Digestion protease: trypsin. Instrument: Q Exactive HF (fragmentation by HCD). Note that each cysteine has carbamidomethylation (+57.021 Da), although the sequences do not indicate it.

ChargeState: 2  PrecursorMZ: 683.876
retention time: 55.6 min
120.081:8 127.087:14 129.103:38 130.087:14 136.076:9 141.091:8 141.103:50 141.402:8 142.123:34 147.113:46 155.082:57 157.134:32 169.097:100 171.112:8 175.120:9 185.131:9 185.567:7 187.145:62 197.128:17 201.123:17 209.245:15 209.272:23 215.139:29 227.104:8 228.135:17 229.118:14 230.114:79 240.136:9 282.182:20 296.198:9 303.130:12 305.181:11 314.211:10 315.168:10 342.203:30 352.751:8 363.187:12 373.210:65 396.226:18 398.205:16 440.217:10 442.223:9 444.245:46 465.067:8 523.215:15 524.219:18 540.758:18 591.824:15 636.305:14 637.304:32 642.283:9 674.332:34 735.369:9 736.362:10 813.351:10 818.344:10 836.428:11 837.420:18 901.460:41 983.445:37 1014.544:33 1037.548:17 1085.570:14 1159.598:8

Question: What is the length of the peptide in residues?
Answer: Its length is 13 residues.

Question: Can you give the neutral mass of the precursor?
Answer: 1365.737 Da, from (m/z − 1.00728) × 2.

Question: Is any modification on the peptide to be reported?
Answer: No.

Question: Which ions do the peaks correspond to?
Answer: 147.113 is y1 +K; 373.210 is y3 +PE; 444.245 is y4 +A; 674.332 is y6 +TE; 901.460 is y8 +NI; 1014.544 is y9 +L; 1085.570 is y10 +A; 591.824 is y11++ +P; 185.131 is b2 +IA; 282.182 is b3 +P; 129.103 is y1-H2O; 130.087 is y1-NH3; 442.223 is y8-H2O++; 157.134 is a2; 240.136 is internal APA; 396.226 is internal PALN

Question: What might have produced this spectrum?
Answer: IAPALNITEAPEK (99%)
Looks chimeric with: ITNSLTVLCSEK (2+), giving 215.139 is b2; 363.187 is y3; 523.215 is y4; 636.305 is y5; 735.369 is y6